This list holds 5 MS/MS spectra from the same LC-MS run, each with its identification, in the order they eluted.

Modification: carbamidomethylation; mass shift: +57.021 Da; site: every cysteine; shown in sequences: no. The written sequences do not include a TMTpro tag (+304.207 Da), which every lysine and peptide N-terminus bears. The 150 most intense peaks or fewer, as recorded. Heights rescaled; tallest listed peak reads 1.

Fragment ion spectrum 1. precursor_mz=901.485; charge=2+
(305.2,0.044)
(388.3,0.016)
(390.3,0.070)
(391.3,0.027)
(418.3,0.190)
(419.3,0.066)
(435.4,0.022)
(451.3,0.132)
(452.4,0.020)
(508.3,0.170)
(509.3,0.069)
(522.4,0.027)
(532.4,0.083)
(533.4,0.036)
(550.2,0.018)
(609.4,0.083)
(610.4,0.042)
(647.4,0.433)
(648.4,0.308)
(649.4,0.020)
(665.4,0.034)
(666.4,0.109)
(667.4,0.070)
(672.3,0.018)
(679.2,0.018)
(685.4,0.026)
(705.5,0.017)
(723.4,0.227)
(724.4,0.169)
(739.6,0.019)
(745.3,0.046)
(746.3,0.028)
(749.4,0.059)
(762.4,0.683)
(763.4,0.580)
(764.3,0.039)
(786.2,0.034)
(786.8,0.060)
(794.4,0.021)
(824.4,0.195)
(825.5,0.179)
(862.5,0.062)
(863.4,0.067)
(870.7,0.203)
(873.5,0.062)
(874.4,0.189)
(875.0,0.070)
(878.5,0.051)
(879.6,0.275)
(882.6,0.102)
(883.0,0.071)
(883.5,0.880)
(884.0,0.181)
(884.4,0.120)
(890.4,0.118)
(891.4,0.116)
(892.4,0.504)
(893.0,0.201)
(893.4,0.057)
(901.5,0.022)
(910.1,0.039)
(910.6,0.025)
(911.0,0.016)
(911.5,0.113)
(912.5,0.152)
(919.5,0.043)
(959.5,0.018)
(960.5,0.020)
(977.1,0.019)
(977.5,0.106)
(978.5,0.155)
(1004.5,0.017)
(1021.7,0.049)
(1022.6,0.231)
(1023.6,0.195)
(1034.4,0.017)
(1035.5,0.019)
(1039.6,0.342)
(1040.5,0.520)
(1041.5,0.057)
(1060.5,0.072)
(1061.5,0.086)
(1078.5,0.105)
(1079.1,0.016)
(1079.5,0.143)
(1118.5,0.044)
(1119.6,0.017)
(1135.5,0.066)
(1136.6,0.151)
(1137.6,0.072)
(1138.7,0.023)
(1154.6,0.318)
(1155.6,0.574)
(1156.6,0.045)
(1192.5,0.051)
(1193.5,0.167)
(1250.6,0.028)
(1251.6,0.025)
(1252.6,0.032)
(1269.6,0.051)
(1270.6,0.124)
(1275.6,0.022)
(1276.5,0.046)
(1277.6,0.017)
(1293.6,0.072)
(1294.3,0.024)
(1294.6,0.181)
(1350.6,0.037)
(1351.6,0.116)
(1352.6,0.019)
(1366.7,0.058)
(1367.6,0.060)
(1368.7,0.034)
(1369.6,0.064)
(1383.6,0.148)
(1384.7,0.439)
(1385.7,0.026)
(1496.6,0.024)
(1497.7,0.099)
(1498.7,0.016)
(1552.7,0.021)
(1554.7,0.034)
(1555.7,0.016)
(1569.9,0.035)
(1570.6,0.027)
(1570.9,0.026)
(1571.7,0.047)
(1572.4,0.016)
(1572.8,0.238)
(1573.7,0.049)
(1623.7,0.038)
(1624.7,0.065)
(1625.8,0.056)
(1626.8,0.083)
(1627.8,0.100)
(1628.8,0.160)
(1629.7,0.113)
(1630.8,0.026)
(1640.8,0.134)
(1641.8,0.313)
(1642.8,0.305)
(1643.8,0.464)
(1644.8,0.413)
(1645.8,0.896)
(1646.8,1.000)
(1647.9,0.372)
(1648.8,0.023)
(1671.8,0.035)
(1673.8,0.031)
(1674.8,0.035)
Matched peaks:
- b(4)+, 762.4
- precursor-H2O++, 892.4
- b(3)+, 647.4
- y(8)+, 1039.6
- y(9)+, 1154.6
- y(8)-NH3+, 1022.6
- y(5)+, 723.4
- precursor-NH3++, 893.0
- y(6)+, 824.4
- b(1)+, 418.3
- y(2)+, 508.3
- y(9)-H2O+, 1136.6
- y(11)+, 1383.6
- y(1)+, 451.3
- b(5)+, 890.4
- y(7)+, 911.5
- y(4)+, 666.4
- b(6)+, 977.5
- b(7)+, 1078.5
- b(7)-NH3+, 1061.5
- b(2)+, 532.4
- y(3)+, 609.4
- b(10)+, 1293.6
- b(7)-H2O+, 1060.5
- a(1)+, 390.3
- y(2)+ iso1, 509.3
- b(8)+, 1135.5
- b(1)+ iso1, 419.3
- b(5)-NH3+, 873.5
- a(5)+, 862.5
- y(11)-NH3+ iso1, 1367.6
- y(11)-NH3+, 1366.7
- y(10)+, 1269.6
- b(9)+, 1192.5
- y(8)-H2O+, 1021.7
- b(10)-NH3+, 1276.5
- b(4)-NH3+, 745.3
- b(8)-NH3+, 1118.5
- y(3)+ iso1, 610.4
- b(11)+, 1350.6
- b(2)+ iso1, 533.4
- y(10)-NH3+, 1252.6
- b(4)-NH3+ iso1, 746.3
- b(10)-H2O+, 1275.6
- b(6)-NH3+, 960.5
- y(1)+ iso1, 452.4
- b(6)-H2O+, 959.5
- b(10)-NH3+ iso1, 1277.6
- b(8)-NH3+ iso1, 1119.6
Best hit: LNDDQSTGGTGK via the M+1 peak (prob. 99%)
Elemental formula: C62[13C]14H127N17[15N]4O28
Theoretical neutral mass: 1799.9511 Da
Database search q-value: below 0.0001
Organism: Streptomyces formicae
Measured neutral mass: 1800.955 Da (M+1 peak)

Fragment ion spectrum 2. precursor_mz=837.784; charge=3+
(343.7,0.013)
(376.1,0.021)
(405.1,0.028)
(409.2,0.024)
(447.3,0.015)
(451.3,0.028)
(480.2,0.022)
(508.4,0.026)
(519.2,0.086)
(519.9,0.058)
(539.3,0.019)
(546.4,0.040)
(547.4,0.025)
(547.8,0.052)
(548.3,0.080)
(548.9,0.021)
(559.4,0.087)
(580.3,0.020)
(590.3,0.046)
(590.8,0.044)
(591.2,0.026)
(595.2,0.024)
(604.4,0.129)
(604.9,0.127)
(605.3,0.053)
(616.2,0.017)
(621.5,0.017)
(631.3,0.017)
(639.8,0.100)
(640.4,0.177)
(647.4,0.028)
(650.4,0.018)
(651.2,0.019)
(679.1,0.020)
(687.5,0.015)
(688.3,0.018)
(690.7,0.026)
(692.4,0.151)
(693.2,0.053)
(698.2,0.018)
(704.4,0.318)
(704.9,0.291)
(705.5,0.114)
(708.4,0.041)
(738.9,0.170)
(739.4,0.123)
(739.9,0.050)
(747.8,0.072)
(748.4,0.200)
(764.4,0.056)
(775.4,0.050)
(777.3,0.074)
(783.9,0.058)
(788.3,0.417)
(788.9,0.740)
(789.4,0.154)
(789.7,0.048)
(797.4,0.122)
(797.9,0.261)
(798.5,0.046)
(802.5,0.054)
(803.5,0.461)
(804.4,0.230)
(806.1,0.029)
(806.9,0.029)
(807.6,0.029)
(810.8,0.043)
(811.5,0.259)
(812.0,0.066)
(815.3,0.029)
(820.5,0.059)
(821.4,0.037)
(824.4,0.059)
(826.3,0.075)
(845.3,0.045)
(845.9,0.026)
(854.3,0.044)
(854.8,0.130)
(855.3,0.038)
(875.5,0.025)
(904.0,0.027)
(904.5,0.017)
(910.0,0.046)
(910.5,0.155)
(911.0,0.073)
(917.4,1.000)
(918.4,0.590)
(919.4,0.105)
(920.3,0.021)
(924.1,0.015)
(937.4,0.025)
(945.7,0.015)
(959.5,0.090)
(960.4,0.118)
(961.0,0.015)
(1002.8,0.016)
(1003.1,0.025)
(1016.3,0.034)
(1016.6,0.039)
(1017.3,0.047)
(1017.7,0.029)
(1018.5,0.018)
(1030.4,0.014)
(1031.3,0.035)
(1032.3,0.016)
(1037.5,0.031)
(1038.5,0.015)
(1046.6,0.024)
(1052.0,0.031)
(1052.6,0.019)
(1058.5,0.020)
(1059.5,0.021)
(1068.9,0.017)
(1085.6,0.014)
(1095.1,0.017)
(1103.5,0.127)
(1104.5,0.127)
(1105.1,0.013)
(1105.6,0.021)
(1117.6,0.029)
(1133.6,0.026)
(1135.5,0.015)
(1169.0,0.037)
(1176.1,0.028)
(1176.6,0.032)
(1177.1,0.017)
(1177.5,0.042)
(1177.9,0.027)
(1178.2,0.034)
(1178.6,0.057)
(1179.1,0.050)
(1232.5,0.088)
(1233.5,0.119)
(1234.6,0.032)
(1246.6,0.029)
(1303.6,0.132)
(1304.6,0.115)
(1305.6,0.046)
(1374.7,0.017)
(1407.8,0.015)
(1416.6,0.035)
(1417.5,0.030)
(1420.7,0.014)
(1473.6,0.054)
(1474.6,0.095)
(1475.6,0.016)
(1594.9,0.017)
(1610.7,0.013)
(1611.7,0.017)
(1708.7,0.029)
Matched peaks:
- y(8)+, 917.4
- y(8)+ iso1, 918.4
- b(6)+, 803.5
- b(14)-H2O++, 788.3
- b(12)++, 704.9
- b(14)++, 797.9
- b(6)+ iso1, 804.4
- b(13)++, 748.4
- b(13)-H2O++, 738.9
- b(16)++, 910.5
- y(6)+, 692.4
- y(12)+, 1303.6
- y(16)++, 854.8
- b(10)++, 604.4
- y(10)+, 1103.5
- y(12)+ iso1, 1304.6
- b(11)++, 639.8
- y(11)+, 1232.5
- b(8)++, 519.2
- y(7)+, 820.5
- y(6)+ iso1, 693.2
- b(9)++, 547.8
- b(3)+, 546.4
- y(9)+, 1016.6
- y(7)+ iso1, 821.4
- y(13)+, 1416.6
- y(13)+ iso1, 1417.5
- y(15)++, 806.1
- b(4)+, 647.4
- y(17)++, 904.0
- y(5)+, 595.2
- y(3)+, 409.2
- b(12)+, 1407.8
- y(15)+, 1610.7
Best hit: AAVTGVPHGLAESVPQPGEYAR via the M+1 peak (prob. 99%)
Elemental formula: C105[13C]7H177N29[15N]2O34
Theoretical neutral mass: 2509.3250 Da
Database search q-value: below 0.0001
Organism: Streptomyces formicae
Measured neutral mass: 2510.330 Da (M+1 peak)

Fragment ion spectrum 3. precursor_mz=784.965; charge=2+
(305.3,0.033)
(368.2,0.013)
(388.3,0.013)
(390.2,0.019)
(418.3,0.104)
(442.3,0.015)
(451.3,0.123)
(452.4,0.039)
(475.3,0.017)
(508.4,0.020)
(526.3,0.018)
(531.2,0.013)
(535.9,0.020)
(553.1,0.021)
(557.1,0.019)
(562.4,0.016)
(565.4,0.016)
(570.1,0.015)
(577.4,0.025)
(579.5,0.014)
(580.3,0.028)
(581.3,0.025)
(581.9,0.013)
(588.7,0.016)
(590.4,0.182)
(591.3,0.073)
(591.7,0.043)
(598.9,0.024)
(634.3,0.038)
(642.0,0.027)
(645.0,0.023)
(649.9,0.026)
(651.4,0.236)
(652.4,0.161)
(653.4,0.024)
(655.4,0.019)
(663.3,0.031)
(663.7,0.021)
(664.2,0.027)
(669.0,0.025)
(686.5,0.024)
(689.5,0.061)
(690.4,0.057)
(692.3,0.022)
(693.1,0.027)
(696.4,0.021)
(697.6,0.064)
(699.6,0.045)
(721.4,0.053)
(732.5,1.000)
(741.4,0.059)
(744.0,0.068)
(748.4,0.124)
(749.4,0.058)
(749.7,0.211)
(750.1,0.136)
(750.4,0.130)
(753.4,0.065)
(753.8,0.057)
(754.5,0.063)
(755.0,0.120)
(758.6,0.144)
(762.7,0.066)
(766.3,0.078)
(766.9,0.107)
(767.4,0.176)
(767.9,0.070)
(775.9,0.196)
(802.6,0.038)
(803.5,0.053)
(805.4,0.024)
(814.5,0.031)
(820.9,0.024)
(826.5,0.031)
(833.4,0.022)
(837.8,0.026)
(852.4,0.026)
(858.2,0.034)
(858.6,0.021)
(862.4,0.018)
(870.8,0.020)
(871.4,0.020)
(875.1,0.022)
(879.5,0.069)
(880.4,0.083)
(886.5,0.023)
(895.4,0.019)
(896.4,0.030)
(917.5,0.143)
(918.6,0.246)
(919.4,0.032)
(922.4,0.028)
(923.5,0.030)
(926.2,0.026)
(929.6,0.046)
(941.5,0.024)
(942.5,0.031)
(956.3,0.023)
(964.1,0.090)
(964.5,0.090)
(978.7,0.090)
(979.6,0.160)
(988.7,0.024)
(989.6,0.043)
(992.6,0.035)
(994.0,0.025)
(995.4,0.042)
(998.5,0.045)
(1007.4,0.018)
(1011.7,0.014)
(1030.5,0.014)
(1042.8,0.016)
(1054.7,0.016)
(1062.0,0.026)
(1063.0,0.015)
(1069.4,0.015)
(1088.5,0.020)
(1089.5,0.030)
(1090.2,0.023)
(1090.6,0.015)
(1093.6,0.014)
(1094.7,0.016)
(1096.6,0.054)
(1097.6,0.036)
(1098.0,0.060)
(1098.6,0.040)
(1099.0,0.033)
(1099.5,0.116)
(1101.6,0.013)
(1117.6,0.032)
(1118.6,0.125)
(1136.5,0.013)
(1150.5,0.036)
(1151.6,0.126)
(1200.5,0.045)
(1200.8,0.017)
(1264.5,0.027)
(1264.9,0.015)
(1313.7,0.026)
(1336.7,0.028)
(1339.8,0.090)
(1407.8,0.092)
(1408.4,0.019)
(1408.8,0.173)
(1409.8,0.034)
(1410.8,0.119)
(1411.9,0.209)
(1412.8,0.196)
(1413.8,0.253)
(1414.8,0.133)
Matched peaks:
- y(3)+, 651.4
- b(3)+, 590.4
- b(6)+, 917.5
- y(4)-H2O+, 748.4
- y(1)+, 451.3
- b(8)-H2O+, 1099.5
- b(1)+, 418.3
- y(6)+, 978.7
- b(3)+ iso1, 591.3
- y(5)+, 879.5
- b(4)+, 689.5
- y(1)+ iso1, 452.4
- b(5)+, 802.6
- b(8)+, 1117.6
- y(2)+, 580.3
- b(7)+, 988.7
Best hit: LGDVLDAEK via the M+1 peak (prob. 99%)
Elemental formula: C57[13C]14H120N12[15N]4O22
Theoretical neutral mass: 1566.9114 Da
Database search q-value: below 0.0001
Organism: Streptomyces formicae
Measured neutral mass: 1567.915 Da (M+1 peak)

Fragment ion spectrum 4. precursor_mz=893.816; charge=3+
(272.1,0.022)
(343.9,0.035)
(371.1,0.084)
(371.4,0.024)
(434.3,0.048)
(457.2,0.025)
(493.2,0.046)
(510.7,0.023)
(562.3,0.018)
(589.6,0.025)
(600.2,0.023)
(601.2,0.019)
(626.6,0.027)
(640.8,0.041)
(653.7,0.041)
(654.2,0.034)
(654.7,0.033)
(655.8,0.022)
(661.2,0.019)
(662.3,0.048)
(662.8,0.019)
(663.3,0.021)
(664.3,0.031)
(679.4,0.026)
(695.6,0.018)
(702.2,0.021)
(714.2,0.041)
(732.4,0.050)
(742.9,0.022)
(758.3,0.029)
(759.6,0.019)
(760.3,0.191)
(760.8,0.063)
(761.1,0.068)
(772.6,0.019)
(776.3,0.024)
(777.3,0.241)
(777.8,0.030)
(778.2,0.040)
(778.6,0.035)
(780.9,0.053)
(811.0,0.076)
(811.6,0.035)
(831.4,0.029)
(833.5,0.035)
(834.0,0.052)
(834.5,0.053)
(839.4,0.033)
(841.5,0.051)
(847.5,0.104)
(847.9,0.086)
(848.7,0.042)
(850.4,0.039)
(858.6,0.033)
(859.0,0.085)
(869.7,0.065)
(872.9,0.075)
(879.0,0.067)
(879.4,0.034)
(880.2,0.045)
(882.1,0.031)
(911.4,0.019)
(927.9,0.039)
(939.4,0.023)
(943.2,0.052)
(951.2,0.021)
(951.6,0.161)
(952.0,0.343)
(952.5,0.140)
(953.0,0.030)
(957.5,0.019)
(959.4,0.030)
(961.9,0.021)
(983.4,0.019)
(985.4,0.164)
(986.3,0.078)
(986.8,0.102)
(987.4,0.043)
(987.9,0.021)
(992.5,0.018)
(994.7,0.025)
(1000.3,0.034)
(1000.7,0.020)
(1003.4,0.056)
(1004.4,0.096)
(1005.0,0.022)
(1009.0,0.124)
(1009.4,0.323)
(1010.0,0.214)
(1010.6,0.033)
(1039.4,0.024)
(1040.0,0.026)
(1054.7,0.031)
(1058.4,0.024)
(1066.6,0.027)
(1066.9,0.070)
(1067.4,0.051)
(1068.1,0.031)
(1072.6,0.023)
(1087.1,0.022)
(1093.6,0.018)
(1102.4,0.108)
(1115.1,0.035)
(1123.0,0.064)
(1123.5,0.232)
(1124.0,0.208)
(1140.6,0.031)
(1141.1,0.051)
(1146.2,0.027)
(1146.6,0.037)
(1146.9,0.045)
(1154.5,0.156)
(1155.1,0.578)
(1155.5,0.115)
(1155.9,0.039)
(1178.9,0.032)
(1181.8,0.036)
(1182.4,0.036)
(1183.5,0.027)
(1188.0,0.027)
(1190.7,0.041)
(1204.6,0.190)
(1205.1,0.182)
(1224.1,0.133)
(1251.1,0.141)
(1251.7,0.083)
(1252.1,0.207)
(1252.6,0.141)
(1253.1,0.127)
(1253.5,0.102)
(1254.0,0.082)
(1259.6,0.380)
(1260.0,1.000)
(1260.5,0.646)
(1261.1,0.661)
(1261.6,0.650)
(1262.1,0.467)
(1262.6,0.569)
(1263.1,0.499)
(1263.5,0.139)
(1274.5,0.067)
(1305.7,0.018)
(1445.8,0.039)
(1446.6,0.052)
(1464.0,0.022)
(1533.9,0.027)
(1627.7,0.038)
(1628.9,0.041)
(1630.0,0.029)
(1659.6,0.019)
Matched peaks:
- b(18)++, 1155.1
- y(17)++, 952.0
- y(18)++, 1009.4
- b(4)+, 777.3
- b(11)-H2O++ or b(4)-NH3+, 760.3
- b(19)++, 1204.6
- y(9)+, 985.4
- b(20)++, 1252.6
- b(7)+, 1102.4
- b(12)++, 847.5
- y(3)+, 371.1
- y(9)+ iso1, 986.3
- b(6)+, 1003.4
- b(1)+, 434.3
- b(3)+, 662.3
- y(19)++, 1066.6
- y(2)+, 272.1
Best hit: ELDDLLVNYTGRPSSLTEVPR via the M+1 peak (prob. 85%)
Elemental formula: C111[13C]7H193N29[15N]2O39
Theoretical neutral mass: 2677.4247 Da
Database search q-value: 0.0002
Organism: Streptomyces formicae
Measured neutral mass: 2678.426 Da (M+1 peak)

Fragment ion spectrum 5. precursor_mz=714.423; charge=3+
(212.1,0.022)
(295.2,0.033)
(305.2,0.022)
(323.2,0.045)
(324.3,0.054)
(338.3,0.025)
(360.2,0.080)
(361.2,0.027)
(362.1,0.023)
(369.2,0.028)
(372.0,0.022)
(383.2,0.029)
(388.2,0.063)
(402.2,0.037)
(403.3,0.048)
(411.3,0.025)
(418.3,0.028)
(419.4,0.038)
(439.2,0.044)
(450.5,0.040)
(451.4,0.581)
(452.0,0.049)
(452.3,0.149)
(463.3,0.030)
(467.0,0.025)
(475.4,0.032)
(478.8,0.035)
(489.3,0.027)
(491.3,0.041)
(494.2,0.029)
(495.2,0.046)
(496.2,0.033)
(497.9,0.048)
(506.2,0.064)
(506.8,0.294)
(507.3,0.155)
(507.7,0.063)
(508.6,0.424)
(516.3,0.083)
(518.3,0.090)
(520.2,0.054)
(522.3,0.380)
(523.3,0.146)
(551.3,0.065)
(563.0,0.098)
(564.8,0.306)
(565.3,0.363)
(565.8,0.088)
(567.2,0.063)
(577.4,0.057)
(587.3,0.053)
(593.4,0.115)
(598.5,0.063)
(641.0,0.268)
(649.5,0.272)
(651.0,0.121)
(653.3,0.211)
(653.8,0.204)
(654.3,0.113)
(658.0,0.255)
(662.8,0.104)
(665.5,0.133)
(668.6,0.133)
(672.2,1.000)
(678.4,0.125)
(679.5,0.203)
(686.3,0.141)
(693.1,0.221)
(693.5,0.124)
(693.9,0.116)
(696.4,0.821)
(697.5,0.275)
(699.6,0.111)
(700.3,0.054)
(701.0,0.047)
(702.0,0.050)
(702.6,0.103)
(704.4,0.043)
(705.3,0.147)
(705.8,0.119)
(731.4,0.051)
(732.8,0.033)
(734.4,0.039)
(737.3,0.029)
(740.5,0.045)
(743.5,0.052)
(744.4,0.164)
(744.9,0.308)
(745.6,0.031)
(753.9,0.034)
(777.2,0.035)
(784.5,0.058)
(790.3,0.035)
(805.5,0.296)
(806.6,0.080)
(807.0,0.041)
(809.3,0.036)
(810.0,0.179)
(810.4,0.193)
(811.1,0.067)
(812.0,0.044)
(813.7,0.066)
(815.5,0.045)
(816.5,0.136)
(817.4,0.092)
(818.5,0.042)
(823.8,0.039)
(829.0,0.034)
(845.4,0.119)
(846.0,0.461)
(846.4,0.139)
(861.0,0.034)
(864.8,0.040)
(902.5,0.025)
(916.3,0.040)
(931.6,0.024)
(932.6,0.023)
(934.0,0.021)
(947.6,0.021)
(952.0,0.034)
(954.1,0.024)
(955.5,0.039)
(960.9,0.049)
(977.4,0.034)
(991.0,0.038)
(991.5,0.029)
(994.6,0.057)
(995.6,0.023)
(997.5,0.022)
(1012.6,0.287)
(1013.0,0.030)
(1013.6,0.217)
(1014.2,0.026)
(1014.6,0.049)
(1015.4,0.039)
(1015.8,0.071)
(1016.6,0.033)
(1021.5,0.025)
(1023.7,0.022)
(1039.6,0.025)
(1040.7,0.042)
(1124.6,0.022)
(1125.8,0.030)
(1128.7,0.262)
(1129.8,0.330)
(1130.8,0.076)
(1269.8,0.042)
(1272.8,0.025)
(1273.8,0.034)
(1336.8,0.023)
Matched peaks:
- y(1)+, 451.4
- b(13)++, 846.0
- b(7)++, 508.6
- y(2)+, 522.3
- b(8)++, 565.3
- b(11)++, 744.9
- b(5)+, 805.5
- y(6)++, 506.8
- y(6)+, 1012.6
- b(8)+, 1128.7
- y(3)+, 653.3
- b(12)++, 810.4
- y(2)+ iso1, 523.3
- y(4)+, 816.5
- y(9)++, 668.6
- b(10)++, 662.8
- y(4)+ iso1, 817.4
- b(2)+, 518.3
- b(5)+ iso1, 806.6
- b(6)+, 902.5
Best hit: NVVGMPLLPVYMAK via the M+1 peak (prob. 99%)
Elemental formula: C87[13C]14H168N18[15N]4O23S2
Theoretical neutral mass: 2139.2445 Da
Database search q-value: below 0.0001
Organism: Streptomyces formicae
Measured neutral mass: 2140.247 Da (M+1 peak)

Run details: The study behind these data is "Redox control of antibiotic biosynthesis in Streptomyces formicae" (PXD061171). The sample was taken from Streptomyces formicae. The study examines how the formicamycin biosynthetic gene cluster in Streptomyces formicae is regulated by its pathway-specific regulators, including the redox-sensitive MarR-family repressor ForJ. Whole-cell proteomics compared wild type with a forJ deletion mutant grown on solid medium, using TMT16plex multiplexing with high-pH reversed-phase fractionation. Digestion protease: trypsin. Spectra from Orbitrap Eclipse, fragmentation method CID. Fragment m/z values are accurate only to about 0.5.